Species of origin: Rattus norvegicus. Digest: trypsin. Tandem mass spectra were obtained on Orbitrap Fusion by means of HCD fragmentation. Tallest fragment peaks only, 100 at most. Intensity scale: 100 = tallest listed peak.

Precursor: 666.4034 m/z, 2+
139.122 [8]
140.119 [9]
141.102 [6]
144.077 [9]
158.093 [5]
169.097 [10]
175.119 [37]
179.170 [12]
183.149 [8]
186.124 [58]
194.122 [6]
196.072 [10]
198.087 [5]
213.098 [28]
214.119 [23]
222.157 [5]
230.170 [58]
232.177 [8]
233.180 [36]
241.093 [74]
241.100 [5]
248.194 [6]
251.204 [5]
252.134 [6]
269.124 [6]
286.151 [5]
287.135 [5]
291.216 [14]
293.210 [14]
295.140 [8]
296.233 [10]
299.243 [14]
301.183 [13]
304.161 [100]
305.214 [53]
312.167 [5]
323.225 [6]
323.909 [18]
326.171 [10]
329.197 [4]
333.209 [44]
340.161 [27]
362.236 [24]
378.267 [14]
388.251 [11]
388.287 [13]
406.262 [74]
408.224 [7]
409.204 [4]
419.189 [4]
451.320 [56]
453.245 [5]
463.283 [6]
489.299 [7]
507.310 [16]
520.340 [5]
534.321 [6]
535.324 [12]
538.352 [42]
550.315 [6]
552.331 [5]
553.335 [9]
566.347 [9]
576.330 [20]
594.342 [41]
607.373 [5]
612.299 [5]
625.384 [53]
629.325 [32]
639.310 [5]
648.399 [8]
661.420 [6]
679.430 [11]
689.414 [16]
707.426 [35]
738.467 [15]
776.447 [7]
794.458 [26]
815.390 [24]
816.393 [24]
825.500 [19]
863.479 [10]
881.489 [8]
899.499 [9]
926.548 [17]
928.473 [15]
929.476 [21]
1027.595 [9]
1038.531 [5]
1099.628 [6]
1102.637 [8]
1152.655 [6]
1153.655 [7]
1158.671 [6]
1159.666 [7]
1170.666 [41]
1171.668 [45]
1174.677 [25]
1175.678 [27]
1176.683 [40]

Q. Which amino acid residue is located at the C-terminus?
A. Lysine [K].

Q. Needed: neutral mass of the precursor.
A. 1330.792 Da. Working: subtract the proton mass 1.00728 from the m/z, then multiply by 2.

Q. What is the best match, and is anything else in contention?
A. [TMTpro]-TTSLSSK[TMTpro] (99%)

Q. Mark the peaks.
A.
* 305.214 = intact tag
* 378.267 = a(1)
* 406.262 = b(1)
* 451.320 = y(1)
* 489.299 = b(2)-H2O
* 507.310 = b(2)
* 520.340 = y(2)-H2O
* 538.352 = y(2)
* 566.347 = a(3)
* 576.330 = b(3)-H2O
* 594.342 = b(3)
* 607.373 = y(3)-H2O
* 625.384 = y(3)
* 679.430 = a(4)
* 689.414 = b(4)-H2O
* 707.426 = b(4)
* 738.467 = y(4)
* 776.447 = b(5)-H2O
* 794.458 = b(5)
* 825.500 = y(5)
* 863.479 = b(6)-H2O
* 881.489 = b(6)
* 926.548 = y(6)

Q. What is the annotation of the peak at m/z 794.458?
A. The peak at m/z 794.458 is b(5): the first 5 residues (TTSLS), charge 1+.

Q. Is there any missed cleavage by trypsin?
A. No missed cleavages.

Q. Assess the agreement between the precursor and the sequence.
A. The error is -2.3 ppm relative to the theoretical m/z of 666.4049.